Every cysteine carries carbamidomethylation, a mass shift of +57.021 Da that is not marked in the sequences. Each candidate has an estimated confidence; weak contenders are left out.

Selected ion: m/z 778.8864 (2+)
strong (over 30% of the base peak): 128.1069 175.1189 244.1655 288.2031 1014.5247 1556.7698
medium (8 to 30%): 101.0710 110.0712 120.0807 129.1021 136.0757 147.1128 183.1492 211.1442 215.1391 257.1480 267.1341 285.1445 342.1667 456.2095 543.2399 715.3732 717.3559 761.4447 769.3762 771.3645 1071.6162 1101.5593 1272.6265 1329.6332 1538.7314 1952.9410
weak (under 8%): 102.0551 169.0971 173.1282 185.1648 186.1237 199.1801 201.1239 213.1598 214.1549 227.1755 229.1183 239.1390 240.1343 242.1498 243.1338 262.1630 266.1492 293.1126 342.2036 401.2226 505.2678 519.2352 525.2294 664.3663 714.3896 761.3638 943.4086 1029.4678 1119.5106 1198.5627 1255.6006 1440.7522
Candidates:
- [Acetyl]-LEGNSPTVTWADPK (prob. 65%)
Measured neutral mass: 1555.758 Da
Peak assignments: 1014.5247 [y_9] | 128.1069 [a_1] | 244.1655 [y_2] | 1272.6265 [y_12] | 129.1021 [y_1-H2O] | 285.1445 [b_2] | 257.1480 [a_2] | 147.1128 [y_1] | 1101.5593 [y_10] | 717.3559 [y_6] | 543.2399 [b_5] | 267.1341 [b_2-H2O] | 456.2095 [b_4] | 342.1667 [b_3] | 102.0551 [imm(E)] | 1255.6006 [y_12-NH3] | 525.2294 [b_5-H2O]

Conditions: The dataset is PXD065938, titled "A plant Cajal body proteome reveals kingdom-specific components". Organism(s): Nicotiana benthamiana. The sample: material: leaf nuclear fractions and isolated Cajal bodies; extract: fluorescence-activated sorted nuclei and particles, crosslink reversed; method: label-free, Orbitrap Exploris 480, top20 HCD; pooled peak list. Cleaved with trypsin. Peaks come from MaxQuant's processed lists, in which most multiply charged fragments are given as 1+.